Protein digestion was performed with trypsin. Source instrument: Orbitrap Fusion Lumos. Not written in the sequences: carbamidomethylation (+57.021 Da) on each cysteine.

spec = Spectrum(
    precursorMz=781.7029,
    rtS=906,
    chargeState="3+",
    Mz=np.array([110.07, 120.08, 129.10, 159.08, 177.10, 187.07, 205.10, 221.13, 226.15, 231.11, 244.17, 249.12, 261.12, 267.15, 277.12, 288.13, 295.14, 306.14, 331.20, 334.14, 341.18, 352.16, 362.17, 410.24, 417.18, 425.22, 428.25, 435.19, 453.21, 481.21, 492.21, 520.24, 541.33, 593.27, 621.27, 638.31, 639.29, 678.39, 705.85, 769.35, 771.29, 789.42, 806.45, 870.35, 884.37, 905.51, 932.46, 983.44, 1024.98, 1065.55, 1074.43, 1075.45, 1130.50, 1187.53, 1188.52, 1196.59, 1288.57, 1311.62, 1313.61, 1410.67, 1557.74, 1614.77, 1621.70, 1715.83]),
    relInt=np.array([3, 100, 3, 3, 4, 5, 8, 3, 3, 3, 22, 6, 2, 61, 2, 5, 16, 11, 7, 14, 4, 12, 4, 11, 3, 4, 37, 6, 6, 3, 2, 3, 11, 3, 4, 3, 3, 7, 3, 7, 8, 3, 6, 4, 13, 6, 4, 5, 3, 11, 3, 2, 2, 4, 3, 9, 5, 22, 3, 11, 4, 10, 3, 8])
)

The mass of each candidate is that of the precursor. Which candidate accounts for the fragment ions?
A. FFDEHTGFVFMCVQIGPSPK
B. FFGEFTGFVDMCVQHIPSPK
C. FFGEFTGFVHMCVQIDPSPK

The answer is FFGEFTGFVDMCVQHIPSPK, option B.

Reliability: 99%
Annotation:
110.07 → imm(H)
120.08 → imm(F)
129.10 → y1-H2O
159.08 → internal TG
177.10 → internal FG-CO
187.07 → internal GE
205.10 → internal FG
221.13 → internal FT-CO
226.15 → y2-H2O
231.11 → internal FT-H2O
244.17 → y2
249.12 → internal FT
267.15 → a2
277.12 → internal EF
288.13 → internal FTG-H2O
295.14 → b2
306.14 → internal FTG
331.20 → y3
334.14 → internal FGE
352.16 → b3
362.17 → internal FVD
410.24 → y4-H2O
428.25 → y4
435.19 → internal GEFT
453.21 → a4
481.21 → b4
541.33 → y5
678.39 → y6
705.85 → y12^2
789.42 → y7-NH3
806.45 → y7
905.51 → y8
1024.98 → y18^2
1065.55 → y9
1196.59 → y10
1311.62 → y11
1410.67 → y12
1557.74 → y13
1614.77 → y14
1715.83 → y15